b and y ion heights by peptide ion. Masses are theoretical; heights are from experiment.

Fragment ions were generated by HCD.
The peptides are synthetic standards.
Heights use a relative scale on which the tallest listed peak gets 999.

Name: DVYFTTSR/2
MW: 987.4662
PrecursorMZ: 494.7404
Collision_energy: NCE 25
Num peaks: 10
175.1190 20 y1
215.1026 340 b2
262.1510 30 y2
363.1987 80 y3
378.1660 160 b3
387.6927 190 y6^2
464.2463 539 y4
525.2344 20 b4
611.3148 659 y5
774.3781 999 y6

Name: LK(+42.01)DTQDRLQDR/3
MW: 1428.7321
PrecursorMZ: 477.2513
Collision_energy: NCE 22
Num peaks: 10
175.1190 30 y1
284.1969 150 b2
344.1985 30 y5^2
399.2238 30 b3
401.7119 10 y6^2
465.7412 10 y7^2
516.2651 120 y8^2
573.7785 999 y9^2
628.3301 40 b5
658.8313 430 y10^2

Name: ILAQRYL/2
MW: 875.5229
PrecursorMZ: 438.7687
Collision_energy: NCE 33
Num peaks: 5
227.1754 100 b2
451.2664 40 y3
579.3250 130 y4
650.3621 999 y5
763.4461 420 y6

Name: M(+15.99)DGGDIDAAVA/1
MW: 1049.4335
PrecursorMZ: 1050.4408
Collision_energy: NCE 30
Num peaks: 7
263.0696 330 b2
320.0911 160 b3
492.1395 999 b5
605.2236 250 b6
720.2505 390 b7
791.2876 150 b8
862.3247 200 b9

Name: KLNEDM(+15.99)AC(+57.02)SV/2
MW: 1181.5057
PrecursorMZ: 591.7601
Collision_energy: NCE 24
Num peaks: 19
118.0863 150 y1
205.1183 769 y2
242.1863 50 b2
356.2292 40 b3
365.1489 240 y3
374.1707 100 b6^2
409.6893 190 b7^2
436.1860 70 y4
485.2718 70 b4
489.7046 120 b8^2
533.2206 170 b9^2
600.2988 70 b5
698.2484 40 y6
747.3342 210 b6
818.3713 649 b7
827.2910 30 y7
941.3339 30 y8
978.4019 999 b8
1065.4340 280 b9

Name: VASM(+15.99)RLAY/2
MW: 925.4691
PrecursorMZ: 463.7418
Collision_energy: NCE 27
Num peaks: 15
171.1128 350 b2
182.0812 260 y1
253.1183 80 y2
258.1448 20 b3
337.6863 60 b6^2
373.2049 70 b7^2
378.6891 90 y6^2
414.2076 60 y7^2
522.3035 40 y4
561.2814 40 b5
669.3389 80 y5
674.3654 110 b6
745.4025 210 b7
756.3709 999 y6
827.4080 599 y7

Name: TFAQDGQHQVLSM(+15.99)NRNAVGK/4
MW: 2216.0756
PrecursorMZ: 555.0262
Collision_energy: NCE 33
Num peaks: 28
147.1128 190 y1
204.1343 470 y2
249.1234 559 b2
303.2027 90 y3
320.1605 60 b3
374.2398 20 y4
379.7170 10 y7^2
453.2347 10 y8^2
490.5929 80 y13^3
496.7507 80 y9^2
552.2863 160 y15^3
553.2928 140 y10^2
590.6285 230 y16^3
602.8270 130 y11^2
633.3148 150 y17^3
656.9938 999 y18^3
666.8563 160 y12^2
706.0166 70 y19^3
735.3857 300 y13^2
799.4150 50 y14^2
827.9257 200 y15^2
865.4073 60 b15^2
885.4392 420 y16^2
905.4622 20 y8
949.4685 40 y17^2
992.4942 100 y9
1105.5782 50 y10
1204.6467 40 y11

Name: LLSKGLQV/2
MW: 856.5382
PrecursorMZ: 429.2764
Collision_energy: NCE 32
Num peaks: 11
118.0863 220 y1
227.1754 250 b2
246.1448 130 y2
314.2074 20 b3
416.2504 30 y4
499.3239 160 b5
544.3453 150 y5
612.4079 100 b6
631.3774 999 y6
740.4665 60 b7
744.4614 340 y7

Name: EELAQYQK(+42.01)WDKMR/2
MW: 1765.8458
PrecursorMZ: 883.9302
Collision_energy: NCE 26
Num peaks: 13
259.0925 310 b2
372.1765 130 b3
434.2544 490 y3
662.8270 170 y9^2
698.3455 519 y10^2
735.3607 420 y5
754.8876 999 y11^2
819.4089 170 y12^2
905.4662 210 y6
1033.5248 380 y7
1196.5881 839 y8
1324.6467 589 y9
1395.6838 210 y10

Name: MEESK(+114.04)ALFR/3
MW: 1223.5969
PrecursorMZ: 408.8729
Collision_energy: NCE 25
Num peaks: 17
175.1190 210 y1
218.1394 30 y3^2
253.6579 20 y4^2
261.0904 410 b2
322.1874 619 y2
360.1551 20 b5^2
374.7269 100 y5^2
390.1329 120 b3
418.2429 160 y6^2
435.2714 809 y3
477.1650 70 b4
482.7642 40 y7^2
506.3085 999 y4
547.2855 110 y8^2
748.4464 40 y5
790.3400 40 b6
835.4785 100 y6